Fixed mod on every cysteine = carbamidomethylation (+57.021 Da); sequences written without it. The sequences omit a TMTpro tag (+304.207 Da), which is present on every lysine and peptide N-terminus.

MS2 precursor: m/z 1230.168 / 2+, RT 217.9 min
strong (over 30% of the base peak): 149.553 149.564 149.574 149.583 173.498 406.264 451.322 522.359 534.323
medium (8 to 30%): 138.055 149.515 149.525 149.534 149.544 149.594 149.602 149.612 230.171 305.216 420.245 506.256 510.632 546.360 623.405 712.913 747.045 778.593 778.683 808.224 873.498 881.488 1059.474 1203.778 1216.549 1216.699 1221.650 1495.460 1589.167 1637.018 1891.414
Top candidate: TQPLEELTSFQEETAK (probable)
Modifications: only the fixed ones
Molecular formula: C96[13C]14H177N21[15N]4O37
Monoisotopic mass: 2458.3088 Da
Bond coverage: 7 of 15
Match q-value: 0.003
Source protein: Proliferation marker protein Ki-67 (Mki67, E9PVX6)
Fragment matches:
* 305.216 = tag ion
* 406.264 = b1
* 451.322 = y1
* 522.359 = y2
* 534.323 = b2
* 623.405 = y3
* 873.498 = b5
* 881.488 = y5
* 1221.650 = parent-NH3 2+

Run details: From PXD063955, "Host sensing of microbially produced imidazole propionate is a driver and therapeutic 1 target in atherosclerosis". Taxonomy: Mus musculus. The digesting enzyme was trypsin. Acquisition details: instrument Orbitrap Fusion, fragmentation HCD.